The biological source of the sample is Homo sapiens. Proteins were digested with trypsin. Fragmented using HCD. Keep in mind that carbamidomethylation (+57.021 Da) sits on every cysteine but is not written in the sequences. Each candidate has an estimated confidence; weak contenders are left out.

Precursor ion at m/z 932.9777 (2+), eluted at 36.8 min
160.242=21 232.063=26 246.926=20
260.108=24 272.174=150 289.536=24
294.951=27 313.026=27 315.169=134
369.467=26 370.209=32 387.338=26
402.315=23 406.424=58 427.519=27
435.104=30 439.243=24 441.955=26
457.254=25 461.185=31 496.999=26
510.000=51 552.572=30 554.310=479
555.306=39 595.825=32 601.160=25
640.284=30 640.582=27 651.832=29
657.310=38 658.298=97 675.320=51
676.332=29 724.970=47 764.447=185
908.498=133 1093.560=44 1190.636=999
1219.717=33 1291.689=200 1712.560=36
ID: LSNMQTPGQGSPLPGQPR (0.99)
Modifications: none; Molecular formula: C78H129N25O26S; Monoisotopic mass: 1863.9261 Da; Precursor error: +7.9 ppm; Protein: CHD1 helical C-terminal domain containing protein 1 (CHCT1, Q86WR6); Position in protein: 184-201
Identified fragments: {"1190.64": "y12", "554.31": "y5", "1291.69": "y13", "764.45": "y7", "272.17": "y2", "315.17": "b3", "908.50": "y9", "658.30": "b6-NH3", "675.32": "b6", "657.31": "b6-H2O", "595.83": "y12 2+", "461.19": "internal SNMQ", "457.25": "y4", "260.11": "internal MQ", "439.24": "y4-H2O"}